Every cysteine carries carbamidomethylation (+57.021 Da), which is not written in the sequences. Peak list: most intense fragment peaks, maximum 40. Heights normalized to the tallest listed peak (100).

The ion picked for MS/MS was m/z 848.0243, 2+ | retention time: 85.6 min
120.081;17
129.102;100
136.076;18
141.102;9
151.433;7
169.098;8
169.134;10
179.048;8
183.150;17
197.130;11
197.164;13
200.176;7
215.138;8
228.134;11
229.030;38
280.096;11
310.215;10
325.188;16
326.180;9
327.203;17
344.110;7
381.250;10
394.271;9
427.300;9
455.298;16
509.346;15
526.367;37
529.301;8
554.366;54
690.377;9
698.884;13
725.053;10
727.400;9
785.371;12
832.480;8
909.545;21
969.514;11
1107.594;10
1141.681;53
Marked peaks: 832.480: y8; 1141.681: y11; 455.298: b4; 554.366: b5; 215.138: y2-H2O; 325.188: b3-NH3; 200.176: a2; 427.300: a4; 310.215: internal IVP; 327.203: internal VNI; 381.250: internal PVIA; 509.346: internal PVIAK
Likeliest peptide: KVNIVPVIAKADTLTL
Match probability: 0.60
Observed mass: 1694.034 Da

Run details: Sample species: Homo sapiens. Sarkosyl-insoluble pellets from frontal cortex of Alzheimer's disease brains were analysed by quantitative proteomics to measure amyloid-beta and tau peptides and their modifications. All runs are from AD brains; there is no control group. Sample conditions: material: frontal cortex; clinical group: Alzheimer's disease. Proteins were cut into peptides with Lys-N. Acquired on Orbitrap Eclipse with HCD.